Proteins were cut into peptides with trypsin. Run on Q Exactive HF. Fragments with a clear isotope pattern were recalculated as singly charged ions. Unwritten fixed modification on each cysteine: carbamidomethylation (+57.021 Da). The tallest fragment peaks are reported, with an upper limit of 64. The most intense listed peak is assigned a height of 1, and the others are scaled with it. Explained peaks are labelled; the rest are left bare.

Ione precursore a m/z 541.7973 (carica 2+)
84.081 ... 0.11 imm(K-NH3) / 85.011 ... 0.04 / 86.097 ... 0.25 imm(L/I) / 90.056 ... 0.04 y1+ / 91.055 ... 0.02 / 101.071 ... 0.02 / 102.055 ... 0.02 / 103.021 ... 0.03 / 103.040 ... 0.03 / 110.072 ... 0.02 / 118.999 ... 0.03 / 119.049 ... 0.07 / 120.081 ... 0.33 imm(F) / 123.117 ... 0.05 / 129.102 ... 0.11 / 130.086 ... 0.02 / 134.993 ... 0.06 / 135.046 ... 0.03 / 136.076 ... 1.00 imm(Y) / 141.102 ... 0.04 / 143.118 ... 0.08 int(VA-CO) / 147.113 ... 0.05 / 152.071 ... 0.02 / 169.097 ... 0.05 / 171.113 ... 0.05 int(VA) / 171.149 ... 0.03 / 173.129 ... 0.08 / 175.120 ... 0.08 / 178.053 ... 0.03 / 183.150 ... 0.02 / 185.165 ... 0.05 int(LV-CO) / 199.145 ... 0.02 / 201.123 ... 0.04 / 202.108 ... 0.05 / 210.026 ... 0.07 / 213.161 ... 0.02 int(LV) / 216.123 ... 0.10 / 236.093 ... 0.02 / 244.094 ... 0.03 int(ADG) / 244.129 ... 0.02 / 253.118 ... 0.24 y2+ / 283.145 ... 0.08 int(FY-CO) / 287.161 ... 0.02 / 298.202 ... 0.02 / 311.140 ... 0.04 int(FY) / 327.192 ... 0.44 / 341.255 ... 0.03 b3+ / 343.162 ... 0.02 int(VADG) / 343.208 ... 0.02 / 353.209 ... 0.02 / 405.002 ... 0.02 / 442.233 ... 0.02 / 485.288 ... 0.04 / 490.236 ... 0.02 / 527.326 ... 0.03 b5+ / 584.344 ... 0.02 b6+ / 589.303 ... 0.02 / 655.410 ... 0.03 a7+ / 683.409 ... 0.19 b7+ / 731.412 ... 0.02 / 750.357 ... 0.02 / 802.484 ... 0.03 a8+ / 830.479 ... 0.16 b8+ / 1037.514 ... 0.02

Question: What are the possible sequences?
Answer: KLVADGVFYA
Certainty: firm
Runners-up: none found

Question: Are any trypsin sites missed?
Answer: Missed after K1; count 1.

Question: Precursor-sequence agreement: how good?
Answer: theoretical_mz=541.7977; error=-0.7 ppm.